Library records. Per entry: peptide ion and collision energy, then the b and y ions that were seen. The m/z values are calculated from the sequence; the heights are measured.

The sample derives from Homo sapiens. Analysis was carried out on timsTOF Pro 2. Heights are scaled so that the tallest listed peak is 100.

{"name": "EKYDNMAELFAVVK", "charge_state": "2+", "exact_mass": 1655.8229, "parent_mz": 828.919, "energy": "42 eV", "ms2": [[246.181, 37, "y(2)"], [345.250, 51, "y(3)"], [416.287, 6, "y(4)"], [421.208, 100, "b(3)"], [536.235, 39, "b(4)"], [563.355, 33, "y(5)"], [805.482, 39, "y(7)"], [852.356, 50, "b(7)"], [876.519, 41, "y(8)"], [981.398, 31, "b(8)"], [1007.559, 25, "y(9)"], [1094.482, 7, "b(9)"], [1121.602, 14, "y(10)"], [1236.629, 43, "y(11)"], [1241.551, 16, "b(10)"], [1312.588, 28, "b(11)"], [1399.693, 18, "y(12)"], [1411.656, 56, "b(12)"], [1510.725, 31, "b(13)"]]}

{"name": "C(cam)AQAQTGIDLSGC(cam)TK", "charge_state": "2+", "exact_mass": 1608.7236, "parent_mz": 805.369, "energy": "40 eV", "ms2": [[431.171, 96, "b(4)"], [465.213, 44, "y(4)"], [552.245, 35, "y(5)"], [559.229, 82, "b(5)"], [780.356, 62, "y(7)"], [893.440, 30, "y(8)"], [945.409, 58, "b(9)"], [950.461, 46, "y(9)"], [1051.509, 100, "y(10)"], [1058.494, 69, "b(10)"], [1179.567, 50, "y(11)"], [1250.604, 65, "y(12)"], [1362.578, 31, "b(13)"], [1378.663, 46, "y(13)"]]}

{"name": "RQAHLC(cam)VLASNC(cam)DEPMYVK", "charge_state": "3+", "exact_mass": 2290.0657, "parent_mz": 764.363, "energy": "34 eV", "ms2": [[246.181, 35, "y(2)"], [303.677, 32, "b(5)++"], [356.204, 30, "b(3)"], [383.693, 78, "b(6)++"], [383.694, 27, "y(6)++"], [409.245, 38, "y(3)"], [433.227, 67, "b(7)++"], [489.769, 74, "b(8)++"], [493.263, 55, "b(4)"], [521.223, 32, "y(8)++"], [525.287, 86, "b(9)++"], [540.285, 8, "y(4)"], [568.803, 60, "b(10)++"], [578.244, 32, "y(9)++"], [606.347, 36, "b(5)"], [621.760, 27, "y(10)++"], [625.825, 100, "b(11)++"], [637.338, 37, "y(5)"], [657.279, 31, "y(11)++"], [705.840, 24, "b(12)++"], [713.821, 28, "y(12)++"], [763.354, 31, "b(13)++"], [763.355, 34, "y(13)++"], [766.378, 19, "b(6)"], [766.380, 52, "y(6)"], [827.875, 30, "b(14)++"], [843.370, 3, "y(14)++"], [865.446, 27, "b(7)"], [881.407, 20, "y(7)"], [899.912, 38, "y(15)++"], [941.922, 28, "b(16)++"], [978.530, 14, "b(8)"], [1023.453, 30, "b(17)++"], [1041.438, 64, "y(8)"], [1049.567, 23, "b(9)"], [1072.987, 48, "b(18)++"], [1136.599, 21, "b(10)"], [1155.481, 58, "y(9)"], [1242.513, 26, "y(10)"], [1250.642, 14, "b(11)"], [1313.550, 17, "y(11)"], [1426.634, 8, "y(12)"], [1525.700, 15, "b(13)"], [1525.703, 5, "y(13)"]]}

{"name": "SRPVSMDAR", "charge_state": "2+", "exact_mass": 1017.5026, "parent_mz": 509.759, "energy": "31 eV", "ms2": [[246.156, 82, "y(2)"], [579.255, 32, "y(5)"], [658.334, 40, "b(6)"], [678.324, 100, "y(6)"], [773.361, 65, "b(7)"], [775.377, 60, "y(7)"], [844.398, 38, "b(8)"]]}

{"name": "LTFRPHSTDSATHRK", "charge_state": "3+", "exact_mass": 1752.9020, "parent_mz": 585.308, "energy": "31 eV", "ms2": [[350.198, 42, "y(6)++"], [440.273, 19, "y(3)"], [501.752, 40, "y(9)++"], [518.309, 38, "b(4)"], [528.267, 40, "b(9)++"], [571.783, 48, "b(10)++"], [612.358, 100, "y(5)"], [657.826, 28, "b(12)++"], [696.858, 61, "y(12)++"], [699.390, 52, "y(6)"], [726.355, 33, "b(13)++"], [752.420, 31, "b(6)"], [770.392, 26, "y(13)++"], [814.417, 17, "y(7)"], [820.916, 35, "y(14)++"], [839.452, 11, "b(7)"], [940.500, 4, "b(8)"], [1002.496, 28, "y(9)"], [1055.527, 22, "b(9)"]]}

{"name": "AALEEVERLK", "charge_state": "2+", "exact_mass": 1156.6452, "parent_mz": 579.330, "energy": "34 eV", "ms2": [[256.166, 47, "b(3)"], [385.208, 48, "b(4)"], [416.298, 26, "y(3)"], [514.251, 59, "b(5)"], [545.341, 67, "y(4)"], [644.409, 100, "y(5)"], [773.452, 52, "y(6)"], [898.463, 40, "b(8)"], [902.494, 65, "y(7)"], [1011.547, 52, "b(9)"], [1015.578, 62, "y(8)"], [1086.615, 27, "y(9)"]]}

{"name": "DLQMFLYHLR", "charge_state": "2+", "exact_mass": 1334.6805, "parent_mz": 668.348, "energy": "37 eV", "ms2": [[288.203, 13, "y(2)"], [357.177, 77, "b(3)"], [425.262, 69, "y(3)"], [488.217, 32, "b(4)"], [588.325, 78, "y(4)"], [635.286, 39, "b(5)"], [701.409, 67, "y(5)"], [748.370, 44, "b(6)"], [848.478, 32, "y(6)"], [911.433, 42, "b(7)"], [979.518, 100, "y(7)"], [1107.577, 81, "y(8)"]]}

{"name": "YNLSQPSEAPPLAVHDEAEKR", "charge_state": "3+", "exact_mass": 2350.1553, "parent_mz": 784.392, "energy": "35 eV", "ms2": [[278.114, 93, "b(2)"], [391.198, 61, "b(3)"], [478.230, 100, "b(4)"], [606.288, 93, "b(5)"], [747.363, 55, "y(6)"], [873.444, 83, "y(16)++"], [980.990, 85, "y(18)++"], [983.490, 76, "y(8)"], [1264.664, 75, "y(11)"]]}

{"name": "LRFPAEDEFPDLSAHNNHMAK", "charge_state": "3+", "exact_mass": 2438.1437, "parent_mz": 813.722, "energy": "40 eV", "ms2": [[426.201, 100, "y(7)++"], [505.235, 75, "y(9)++"], [561.777, 83, "y(10)++"], [667.817, 72, "y(12)++"], [714.335, 30, "y(6)"], [741.351, 90, "y(13)++"], [759.367, 94, "b(13)++"], [829.420, 47, "b(7)"], [863.415, 63, "b(15)++"], [920.437, 71, "b(16)++"], [958.463, 25, "b(8)"], [963.426, 20, "y(17)++"], [1009.463, 59, "y(9)"], [1085.487, 42, "y(19)++"], [1105.531, 44, "b(9)"], [1147.026, 77, "b(20)++"], [1202.584, 44, "b(10)"], [1237.574, 77, "y(11)"], [1317.611, 47, "b(11)"], [1334.627, 61, "y(12)"]]}

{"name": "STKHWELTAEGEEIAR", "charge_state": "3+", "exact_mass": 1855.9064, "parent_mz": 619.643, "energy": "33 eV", "ms2": [[359.240, 27, "y(3)"], [437.717, 49, "y(8)++"], [441.727, 22, "b(7)++"], [488.283, 27, "y(4)"], [492.251, 31, "b(8)++"], [527.769, 100, "b(9)++"], [617.325, 20, "y(5)"], [620.801, 36, "b(11)++"], [640.320, 27, "b(5)"], [674.347, 48, "y(6)"], [769.363, 16, "b(6)"], [770.873, 23, "y(13)++"], [803.389, 31, "y(7)"], [874.427, 20, "y(8)"], [882.447, 32, "b(7)"], [975.474, 22, "y(9)"], [1088.558, 6, "y(10)"], [1183.574, 22, "b(10)"]]}

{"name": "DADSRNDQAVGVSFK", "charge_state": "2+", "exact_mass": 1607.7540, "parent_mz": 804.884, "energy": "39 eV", "ms2": [[381.213, 65, "y(3)"], [389.130, 10, "b(4)"], [480.282, 61, "y(4)"], [537.303, 55, "y(5)"], [636.372, 66, "y(6)"], [774.301, 97, "b(7)"], [973.397, 100, "b(9)"], [1072.465, 41, "b(10)"], [1228.555, 42, "b(12)"], [1462.656, 87, "b(14)"]]}

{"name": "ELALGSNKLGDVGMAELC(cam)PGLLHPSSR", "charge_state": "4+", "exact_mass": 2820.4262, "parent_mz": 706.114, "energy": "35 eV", "ms2": [[243.134, 38, "b(2)"], [314.171, 58, "b(3)"], [427.255, 32, "b(4)"], [446.236, 57, "y(4)"], [482.272, 64, "y(9)++"], [549.793, 37, "b(11)++"], [562.287, 86, "y(10)++"], [583.295, 24, "y(5)"], [618.830, 46, "y(11)++"], [683.351, 60, "y(12)++"], [685.352, 44, "b(7)"], [693.358, 64, "b(14)++"], [696.379, 39, "y(6)"], [718.869, 33, "y(13)++"], [784.390, 100, "y(14)++"], [812.900, 49, "y(15)++"], [862.435, 62, "y(16)++"], [866.484, 26, "y(8)"], [948.459, 34, "y(18)++"], [963.537, 59, "y(9)"], [1098.579, 44, "b(11)"], [1123.568, 38, "y(10)"], [1197.647, 31, "b(12)"], [1236.652, 43, "y(11)"], [1254.669, 26, "b(13)"], [1346.699, 26, "y(26)++"]]}